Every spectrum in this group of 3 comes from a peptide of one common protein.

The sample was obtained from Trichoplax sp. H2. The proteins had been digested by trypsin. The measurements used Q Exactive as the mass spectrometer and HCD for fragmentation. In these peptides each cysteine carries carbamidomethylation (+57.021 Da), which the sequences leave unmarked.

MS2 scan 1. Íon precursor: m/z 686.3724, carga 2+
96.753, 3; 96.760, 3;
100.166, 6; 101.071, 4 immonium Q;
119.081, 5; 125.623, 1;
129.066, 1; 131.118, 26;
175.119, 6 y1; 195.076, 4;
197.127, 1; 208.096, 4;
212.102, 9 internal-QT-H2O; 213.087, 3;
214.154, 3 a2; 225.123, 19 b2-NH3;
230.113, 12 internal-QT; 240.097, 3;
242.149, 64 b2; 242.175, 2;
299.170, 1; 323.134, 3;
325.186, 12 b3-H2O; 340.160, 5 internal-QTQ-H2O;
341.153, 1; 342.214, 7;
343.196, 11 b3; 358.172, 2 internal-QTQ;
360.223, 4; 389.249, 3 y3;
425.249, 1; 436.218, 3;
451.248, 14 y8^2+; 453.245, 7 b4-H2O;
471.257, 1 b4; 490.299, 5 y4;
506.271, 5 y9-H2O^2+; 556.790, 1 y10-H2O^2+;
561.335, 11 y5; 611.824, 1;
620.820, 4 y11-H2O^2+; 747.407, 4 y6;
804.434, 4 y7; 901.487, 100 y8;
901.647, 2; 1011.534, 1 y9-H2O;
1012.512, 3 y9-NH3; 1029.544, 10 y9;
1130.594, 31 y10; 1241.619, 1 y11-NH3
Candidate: IQTQPGWATTLR
P(correct): 99%
Runners-up: -

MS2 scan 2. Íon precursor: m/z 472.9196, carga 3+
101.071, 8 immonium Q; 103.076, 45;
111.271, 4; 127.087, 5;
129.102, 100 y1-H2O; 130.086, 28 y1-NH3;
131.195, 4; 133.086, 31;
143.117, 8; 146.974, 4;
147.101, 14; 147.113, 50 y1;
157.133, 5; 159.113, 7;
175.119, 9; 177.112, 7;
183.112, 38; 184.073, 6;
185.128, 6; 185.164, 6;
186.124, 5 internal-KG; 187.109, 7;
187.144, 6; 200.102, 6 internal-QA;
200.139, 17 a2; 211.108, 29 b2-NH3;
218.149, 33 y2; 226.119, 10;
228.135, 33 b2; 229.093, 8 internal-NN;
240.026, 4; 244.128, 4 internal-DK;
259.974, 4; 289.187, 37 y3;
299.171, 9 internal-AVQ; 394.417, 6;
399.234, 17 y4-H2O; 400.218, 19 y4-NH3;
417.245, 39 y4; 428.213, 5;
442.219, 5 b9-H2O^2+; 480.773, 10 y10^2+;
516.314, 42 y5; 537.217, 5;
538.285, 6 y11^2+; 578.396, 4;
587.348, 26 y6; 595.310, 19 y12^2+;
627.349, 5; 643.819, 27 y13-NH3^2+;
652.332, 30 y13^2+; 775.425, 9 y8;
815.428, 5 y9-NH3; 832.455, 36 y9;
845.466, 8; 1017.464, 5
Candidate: LNNDKGSTAVQAAK
P(correct): 99%
Runners-up: -

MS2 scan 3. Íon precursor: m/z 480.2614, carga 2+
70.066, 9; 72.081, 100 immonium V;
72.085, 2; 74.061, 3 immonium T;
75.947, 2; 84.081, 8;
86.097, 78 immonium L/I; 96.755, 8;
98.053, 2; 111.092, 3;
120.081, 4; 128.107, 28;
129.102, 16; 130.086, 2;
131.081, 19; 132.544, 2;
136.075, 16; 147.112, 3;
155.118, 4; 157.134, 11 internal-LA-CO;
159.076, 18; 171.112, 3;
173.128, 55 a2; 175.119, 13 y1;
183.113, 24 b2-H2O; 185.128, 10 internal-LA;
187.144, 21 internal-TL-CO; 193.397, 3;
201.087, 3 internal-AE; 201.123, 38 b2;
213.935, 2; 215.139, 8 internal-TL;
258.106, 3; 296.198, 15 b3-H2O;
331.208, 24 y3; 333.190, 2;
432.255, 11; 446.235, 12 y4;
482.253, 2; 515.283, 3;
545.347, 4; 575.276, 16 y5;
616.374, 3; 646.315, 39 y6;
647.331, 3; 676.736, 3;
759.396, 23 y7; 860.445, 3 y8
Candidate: VTLAEDGVR
P(correct): 99%
Runners-up: -

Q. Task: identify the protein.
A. Phosphate carrier protein, mitochondrial (TRIADDRAFT_63189, B3RI93, Trichoplax adhaerens).

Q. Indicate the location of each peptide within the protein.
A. VTLAEDGVR (72-80), IQTQPGWATTLR (153-164), LNNDKGSTAVQAAK (254-267).

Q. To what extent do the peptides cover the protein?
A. Covered residues: 35/327 (11%).